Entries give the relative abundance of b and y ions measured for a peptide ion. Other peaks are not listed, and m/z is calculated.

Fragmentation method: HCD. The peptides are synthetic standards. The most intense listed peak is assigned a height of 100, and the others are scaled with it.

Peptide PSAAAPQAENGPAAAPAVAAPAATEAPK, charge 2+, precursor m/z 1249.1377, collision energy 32
```
- 244.166[35] (y2)
- 256.129[10] (b3)
- 315.203[20] (y3)
- 327.166[20] (b4)
- 398.203[20] (b5)
- 444.245[5] (y4)
- 545.293[10] (y5)
- 616.330[5] (y6)
- 623.315[15] (b7)
- 694.352[10] (b8)
- 784.420[65] (y8)
- 823.394[15] (b9)
- 855.457[30] (y9)
- 926.494[30] (y10)
- 937.437[15] (b10)
- 994.459[10] (b11)
- 1025.563[15] (y11)
- 1050.540[40] (y23^2+)
- 1193.652[100] (y13)
- 1233.586[15] (b14)
- 1264.690[45] (y14)
- 1304.623[20] (b15)
- 1335.727[15] (y15)
- 1503.817[20] (y17)
- 1560.838[15] (y18)
- 1674.881[10] (y19)
```

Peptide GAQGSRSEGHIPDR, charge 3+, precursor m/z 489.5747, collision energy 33
```
- 129.066[13] (b2)
- 175.119[38] (y1)
- 257.124[3] (b3)
- 290.146[2] (y2)
- 319.174[6] (y5^2+)
- 347.685[7] (y6^2+)
- 387.199[100] (y3)
- 484.221[46] (b10^2+)
- 500.283[30] (y4)
- 533.773[2] (y9^2+)
- 540.763[6] (b11^2+)
- 577.289[9] (y10^2+)
- 605.800[98] (y11^2+)
- 637.342[2] (y5)
- 646.803[2] (b13^2+)
- 669.829[64] (y12^2+)
- 694.363[5] (y6)
- 773.354[10] (b8)
- 830.375[21] (b9)
- 910.438[3] (y8)
- 967.434[14] (b10)
```

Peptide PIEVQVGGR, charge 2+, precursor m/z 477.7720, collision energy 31
```
- 175.119[5] (y1)
- 211.144[24] (b2)
- 289.162[7] (y3)
- 340.187[20] (b3)
- 388.230[9] (y4)
- 429.246[1] (y8^2+)
- 439.255[6] (b4)
- 516.289[21] (y5)
- 567.314[3] (b5)
- 615.357[31] (y6)
- 744.400[100] (y7)
- 857.484[27] (y8)
```

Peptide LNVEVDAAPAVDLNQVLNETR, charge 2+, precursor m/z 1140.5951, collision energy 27
```
- 175.119[2] (y1)
- 228.134[10] (b2)
- 276.167[4] (y2)
- 327.203[7] (b3)
- 405.209[2] (y3)
- 456.245[12] (b4)
- 519.252[7] (y4)
- 555.314[7] (b5)
- 632.336[9] (y5)
- 670.341[5] (b6)
- 731.405[4] (y6)
- 734.891[5] (y13^2+)
- 741.378[9] (b7)
- 812.415[21] (b8)
- 859.463[2] (y7)
- 973.506[5] (y8)
- 980.505[1] (b10)
- 1079.573[2] (b11)
- 1086.590[6] (y9)
- 1201.617[14] (y10)
- 1300.686[4] (y11)
- 1371.723[3] (y12)
- 1468.775[100] (y13)
- 1539.812[16] (y14)
- 1610.850[6] (y15)
- 1725.877[9] (y16)
- 1824.945[3] (y17)
```

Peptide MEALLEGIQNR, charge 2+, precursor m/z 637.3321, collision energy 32
```
- 175.119[7] (y1)
- 261.090[75] (b2)
- 289.162[6] (y2)
- 332.127[100] (b3)
- 415.230[2] (y7^2+)
- 417.220[28] (y3)
- 445.212[17] (b4)
- 530.305[10] (y4)
- 558.296[3] (b5)
- 587.326[74] (y5)
- 716.369[88] (y6)
- 744.360[1] (b7)
- 829.453[84] (y7)
- 942.537[29] (y8)
- 1013.574[44] (y9)
- 1142.616[7] (y10)
```